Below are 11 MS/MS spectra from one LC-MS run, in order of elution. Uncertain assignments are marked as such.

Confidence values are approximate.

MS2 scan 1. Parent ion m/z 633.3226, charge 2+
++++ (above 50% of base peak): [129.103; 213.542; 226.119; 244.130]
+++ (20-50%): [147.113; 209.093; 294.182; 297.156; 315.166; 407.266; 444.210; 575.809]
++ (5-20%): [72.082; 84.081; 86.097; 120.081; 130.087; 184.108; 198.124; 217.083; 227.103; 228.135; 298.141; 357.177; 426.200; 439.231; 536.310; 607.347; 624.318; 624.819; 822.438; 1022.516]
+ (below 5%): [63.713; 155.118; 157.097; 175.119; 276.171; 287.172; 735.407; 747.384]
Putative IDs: none found

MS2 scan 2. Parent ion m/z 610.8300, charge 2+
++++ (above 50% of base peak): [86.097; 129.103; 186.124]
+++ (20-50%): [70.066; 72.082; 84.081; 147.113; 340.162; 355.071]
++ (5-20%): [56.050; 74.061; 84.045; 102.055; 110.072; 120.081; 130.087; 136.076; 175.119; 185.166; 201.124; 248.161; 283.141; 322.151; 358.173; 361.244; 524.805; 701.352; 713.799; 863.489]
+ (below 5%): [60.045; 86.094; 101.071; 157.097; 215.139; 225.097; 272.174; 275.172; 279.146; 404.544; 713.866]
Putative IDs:
  GDGKPLYELTK [90%]
Share of listed intensity explained: 60%
Bonds covered: 5 of 10
Species: Cryptococcus neoformans
Annotated peaks:
70.066: imm(P)
74.061: imm(T)
84.045: imm(E-H2O)
84.081: imm(K-NH3)
86.097: imm(L/I)
102.055: imm(E)
129.103: y1-H2O
130.087: y1-NH3
136.076: imm(Y)
147.113: y1
248.161: y2
340.162: b4-H2O
358.173: b4
361.244: y3
524.805: y9++
863.489: y7

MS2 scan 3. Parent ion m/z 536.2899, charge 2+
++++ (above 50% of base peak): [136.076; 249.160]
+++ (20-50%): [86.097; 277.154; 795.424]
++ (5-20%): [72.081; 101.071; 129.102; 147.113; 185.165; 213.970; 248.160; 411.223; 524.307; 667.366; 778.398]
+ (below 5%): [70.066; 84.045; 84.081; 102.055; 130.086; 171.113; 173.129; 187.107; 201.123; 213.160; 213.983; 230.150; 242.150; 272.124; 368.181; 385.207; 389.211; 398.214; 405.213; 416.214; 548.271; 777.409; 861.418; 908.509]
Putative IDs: unidentified

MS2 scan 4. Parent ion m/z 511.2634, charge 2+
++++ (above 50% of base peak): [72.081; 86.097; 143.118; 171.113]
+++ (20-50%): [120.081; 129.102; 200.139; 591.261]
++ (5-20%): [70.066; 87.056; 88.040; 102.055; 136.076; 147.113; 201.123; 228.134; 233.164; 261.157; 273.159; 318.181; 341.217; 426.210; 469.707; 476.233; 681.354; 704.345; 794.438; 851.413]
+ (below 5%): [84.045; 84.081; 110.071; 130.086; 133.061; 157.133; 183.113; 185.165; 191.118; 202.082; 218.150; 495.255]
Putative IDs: unknown

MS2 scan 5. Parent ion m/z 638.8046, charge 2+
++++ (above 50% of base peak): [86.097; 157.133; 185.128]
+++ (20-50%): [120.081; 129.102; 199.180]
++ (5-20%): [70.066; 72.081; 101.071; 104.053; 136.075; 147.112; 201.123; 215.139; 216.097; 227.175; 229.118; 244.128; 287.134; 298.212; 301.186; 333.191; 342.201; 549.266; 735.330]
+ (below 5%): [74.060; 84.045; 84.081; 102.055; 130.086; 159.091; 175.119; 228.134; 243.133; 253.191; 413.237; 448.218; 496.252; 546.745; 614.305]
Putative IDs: no reliable match

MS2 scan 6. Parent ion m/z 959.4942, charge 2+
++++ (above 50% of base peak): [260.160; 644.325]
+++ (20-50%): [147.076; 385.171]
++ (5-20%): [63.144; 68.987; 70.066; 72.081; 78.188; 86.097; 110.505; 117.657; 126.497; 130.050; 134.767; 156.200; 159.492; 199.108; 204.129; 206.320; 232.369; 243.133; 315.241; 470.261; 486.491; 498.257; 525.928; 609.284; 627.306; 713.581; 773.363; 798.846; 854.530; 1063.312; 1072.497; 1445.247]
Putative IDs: none found

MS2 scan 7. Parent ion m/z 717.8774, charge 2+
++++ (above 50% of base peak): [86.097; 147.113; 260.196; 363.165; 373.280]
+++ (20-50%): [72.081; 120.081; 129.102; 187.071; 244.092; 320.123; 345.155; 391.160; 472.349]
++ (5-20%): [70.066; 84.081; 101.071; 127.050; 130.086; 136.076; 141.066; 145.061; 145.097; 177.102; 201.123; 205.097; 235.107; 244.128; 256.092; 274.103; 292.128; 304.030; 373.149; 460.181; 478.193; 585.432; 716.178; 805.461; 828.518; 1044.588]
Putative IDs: no reliable match

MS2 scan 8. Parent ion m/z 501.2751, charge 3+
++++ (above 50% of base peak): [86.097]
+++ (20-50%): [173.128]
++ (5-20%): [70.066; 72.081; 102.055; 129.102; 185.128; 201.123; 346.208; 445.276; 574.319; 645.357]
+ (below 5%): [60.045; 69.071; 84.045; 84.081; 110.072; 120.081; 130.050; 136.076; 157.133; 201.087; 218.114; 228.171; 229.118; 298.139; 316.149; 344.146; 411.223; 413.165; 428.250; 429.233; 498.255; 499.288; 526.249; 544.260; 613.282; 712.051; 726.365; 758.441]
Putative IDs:
  DISISTIIDTPAQK [65%]
Annotated peaks:
60.045: imm(S)
70.066: imm(P)
84.045: imm(Q-NH3)
84.081: imm(K-NH3)
86.097: imm(L/I)
129.102: y1-H2O
201.123: a2
229.118: b2
298.139: b3-H2O
316.149: b3
346.208: y3
411.223: b4-H2O
429.233: b4
498.255: b5-H2O

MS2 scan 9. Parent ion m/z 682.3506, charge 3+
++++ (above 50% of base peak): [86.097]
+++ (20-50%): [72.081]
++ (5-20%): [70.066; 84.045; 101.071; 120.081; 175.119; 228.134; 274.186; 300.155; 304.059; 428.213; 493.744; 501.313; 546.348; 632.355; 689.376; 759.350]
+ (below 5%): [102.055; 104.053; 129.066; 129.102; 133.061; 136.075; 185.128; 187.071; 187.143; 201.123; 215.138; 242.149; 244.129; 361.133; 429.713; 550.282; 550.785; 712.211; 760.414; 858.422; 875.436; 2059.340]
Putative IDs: no reliable match

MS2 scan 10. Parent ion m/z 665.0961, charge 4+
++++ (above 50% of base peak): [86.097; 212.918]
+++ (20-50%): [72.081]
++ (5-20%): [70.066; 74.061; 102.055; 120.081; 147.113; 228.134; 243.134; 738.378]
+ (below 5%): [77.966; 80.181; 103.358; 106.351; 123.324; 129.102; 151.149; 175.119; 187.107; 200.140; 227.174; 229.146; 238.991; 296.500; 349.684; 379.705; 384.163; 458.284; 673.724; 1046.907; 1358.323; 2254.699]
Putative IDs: no confident match

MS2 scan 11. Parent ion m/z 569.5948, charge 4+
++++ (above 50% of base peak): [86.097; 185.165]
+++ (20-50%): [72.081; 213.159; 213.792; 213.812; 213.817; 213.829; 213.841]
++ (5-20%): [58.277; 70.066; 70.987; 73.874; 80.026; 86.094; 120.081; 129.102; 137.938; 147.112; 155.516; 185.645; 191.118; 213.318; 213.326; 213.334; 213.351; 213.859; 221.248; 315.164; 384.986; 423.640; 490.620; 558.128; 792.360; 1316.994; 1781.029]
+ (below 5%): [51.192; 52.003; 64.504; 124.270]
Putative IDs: none found

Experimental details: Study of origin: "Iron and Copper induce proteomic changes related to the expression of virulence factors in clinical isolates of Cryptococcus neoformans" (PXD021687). This one is from Cryptococcus neoformans VNI. The digest was prepared with trypsin. Note that the instrument was Q Exactive HF.